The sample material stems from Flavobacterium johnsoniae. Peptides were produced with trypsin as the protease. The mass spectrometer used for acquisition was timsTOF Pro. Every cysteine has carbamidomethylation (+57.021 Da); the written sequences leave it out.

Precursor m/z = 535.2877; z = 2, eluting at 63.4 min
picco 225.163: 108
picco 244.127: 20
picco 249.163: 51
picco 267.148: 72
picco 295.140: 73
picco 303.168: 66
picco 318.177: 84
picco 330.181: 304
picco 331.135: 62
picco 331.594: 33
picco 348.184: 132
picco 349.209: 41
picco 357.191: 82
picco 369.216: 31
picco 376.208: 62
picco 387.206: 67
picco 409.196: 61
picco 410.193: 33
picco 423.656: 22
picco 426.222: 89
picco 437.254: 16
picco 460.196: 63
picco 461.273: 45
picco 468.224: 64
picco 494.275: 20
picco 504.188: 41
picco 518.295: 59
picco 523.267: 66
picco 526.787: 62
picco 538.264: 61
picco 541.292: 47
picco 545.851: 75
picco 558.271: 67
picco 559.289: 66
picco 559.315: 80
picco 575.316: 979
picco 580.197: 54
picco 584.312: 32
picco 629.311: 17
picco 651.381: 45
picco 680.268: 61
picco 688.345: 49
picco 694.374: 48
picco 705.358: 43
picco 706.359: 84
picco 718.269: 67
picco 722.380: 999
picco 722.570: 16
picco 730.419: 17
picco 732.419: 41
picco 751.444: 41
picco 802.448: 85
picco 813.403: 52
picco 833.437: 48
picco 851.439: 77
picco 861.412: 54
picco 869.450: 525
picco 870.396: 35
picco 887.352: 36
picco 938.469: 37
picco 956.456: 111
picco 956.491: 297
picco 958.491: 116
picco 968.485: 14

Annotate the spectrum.
348.184 is y3+ +SNK, 461.273 is y4+ +I, 518.295 is y5+ +G, 575.316 is y6+ +G, 869.450 is y8+ +FF, 956.491 is y9+ +S, 722.380 is b7+, 244.127 is y2-NH3+, 705.358 is y7-NH3+, 851.439 is y8-H2O+, 426.222 is y8-H2O++, 938.469 is y9-H2O+, 330.181 is b3-H2O+

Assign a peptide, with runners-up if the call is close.
- LSFFGGISNK (confident, 99%)